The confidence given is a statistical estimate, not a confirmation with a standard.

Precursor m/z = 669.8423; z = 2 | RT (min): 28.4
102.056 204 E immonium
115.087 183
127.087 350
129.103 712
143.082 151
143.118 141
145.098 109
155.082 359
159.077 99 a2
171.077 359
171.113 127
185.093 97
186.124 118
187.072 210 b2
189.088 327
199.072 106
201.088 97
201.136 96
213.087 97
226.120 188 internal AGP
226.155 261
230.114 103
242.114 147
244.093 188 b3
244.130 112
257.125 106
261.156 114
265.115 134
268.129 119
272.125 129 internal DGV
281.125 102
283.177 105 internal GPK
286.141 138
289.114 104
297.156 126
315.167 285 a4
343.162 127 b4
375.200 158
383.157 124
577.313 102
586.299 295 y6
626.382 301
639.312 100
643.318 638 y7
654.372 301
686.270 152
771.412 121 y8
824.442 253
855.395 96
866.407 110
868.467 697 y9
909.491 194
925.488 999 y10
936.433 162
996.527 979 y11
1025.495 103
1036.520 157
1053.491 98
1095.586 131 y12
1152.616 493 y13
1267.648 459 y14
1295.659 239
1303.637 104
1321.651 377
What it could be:
* ADGVAGPKGPAGERG - very strong, 99%
Mods: none
Calculated mass: 1337.6688 Da
Error: +0.9 ppm
Backbone bonds with an ion: 9 of 14
Source protein: Collagen alpha-1(I) chain (COL1A1, P02452)
Neutral mass: 1337.670 Da

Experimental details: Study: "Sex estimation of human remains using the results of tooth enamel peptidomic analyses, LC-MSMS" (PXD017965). Sample organism: Homo sapiens. Proteolytic digestion was not part of the sample preparation. The instrument used was Q Exactive.